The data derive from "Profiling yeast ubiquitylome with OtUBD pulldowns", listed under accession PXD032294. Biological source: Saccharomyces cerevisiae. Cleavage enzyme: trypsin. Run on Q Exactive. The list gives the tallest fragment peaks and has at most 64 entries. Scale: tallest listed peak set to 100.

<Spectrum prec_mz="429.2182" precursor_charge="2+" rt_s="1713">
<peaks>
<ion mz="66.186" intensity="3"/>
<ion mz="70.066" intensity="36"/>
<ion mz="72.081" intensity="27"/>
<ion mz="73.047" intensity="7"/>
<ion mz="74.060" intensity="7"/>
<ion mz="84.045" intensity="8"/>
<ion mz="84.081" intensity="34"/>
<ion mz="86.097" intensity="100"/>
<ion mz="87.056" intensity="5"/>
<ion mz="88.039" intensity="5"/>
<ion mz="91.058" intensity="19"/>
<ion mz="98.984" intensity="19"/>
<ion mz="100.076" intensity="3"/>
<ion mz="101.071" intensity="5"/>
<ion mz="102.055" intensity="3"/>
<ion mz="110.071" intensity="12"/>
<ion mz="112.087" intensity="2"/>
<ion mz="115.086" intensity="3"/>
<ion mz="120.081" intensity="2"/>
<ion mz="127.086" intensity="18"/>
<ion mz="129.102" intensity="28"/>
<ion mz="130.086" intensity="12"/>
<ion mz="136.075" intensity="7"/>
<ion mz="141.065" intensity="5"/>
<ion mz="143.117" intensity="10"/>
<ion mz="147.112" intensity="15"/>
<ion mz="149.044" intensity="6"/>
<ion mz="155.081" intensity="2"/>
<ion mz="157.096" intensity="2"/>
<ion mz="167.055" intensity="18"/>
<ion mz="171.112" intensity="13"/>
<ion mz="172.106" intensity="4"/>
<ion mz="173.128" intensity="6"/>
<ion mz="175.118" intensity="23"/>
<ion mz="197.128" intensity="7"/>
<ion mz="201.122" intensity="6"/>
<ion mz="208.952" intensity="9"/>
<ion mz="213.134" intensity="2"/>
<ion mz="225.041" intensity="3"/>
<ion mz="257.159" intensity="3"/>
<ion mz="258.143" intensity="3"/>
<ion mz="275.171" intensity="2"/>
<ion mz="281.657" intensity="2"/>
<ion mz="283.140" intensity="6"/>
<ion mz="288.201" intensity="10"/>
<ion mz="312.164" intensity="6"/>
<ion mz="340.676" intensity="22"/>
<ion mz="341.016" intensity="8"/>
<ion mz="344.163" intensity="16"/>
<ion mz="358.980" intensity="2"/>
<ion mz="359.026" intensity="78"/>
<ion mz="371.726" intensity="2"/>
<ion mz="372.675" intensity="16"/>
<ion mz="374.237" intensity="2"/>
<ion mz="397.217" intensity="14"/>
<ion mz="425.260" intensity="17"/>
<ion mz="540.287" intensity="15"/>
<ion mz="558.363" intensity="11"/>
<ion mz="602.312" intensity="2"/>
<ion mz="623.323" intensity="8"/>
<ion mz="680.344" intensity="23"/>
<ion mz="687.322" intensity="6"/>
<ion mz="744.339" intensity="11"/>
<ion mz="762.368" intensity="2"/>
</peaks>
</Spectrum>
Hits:
1. LGM[Oxidation]DHLR (99%)
Formula: C35H60N12O11S
Precursor error: -0.8 ppm
Share of listed intensity explained: 42%
Residues the ladder does not order: none
Fragment ions: 86.097 imm. L/I, 88.039 imm. D, 110.071 imm. H, 112.087 imm. R-17, 143.117 a2, 171.112 b2, 175.118 y1, 288.201 y2, 312.164 y5-64^2, 340.676 y6-64^2, 344.163 y5^2, 372.675 y6^2, 397.217 p-64^2, 425.260 y3, 540.287 y4, 623.323 y5-64, 680.344 y6-64, 687.322 y5, 744.339 y6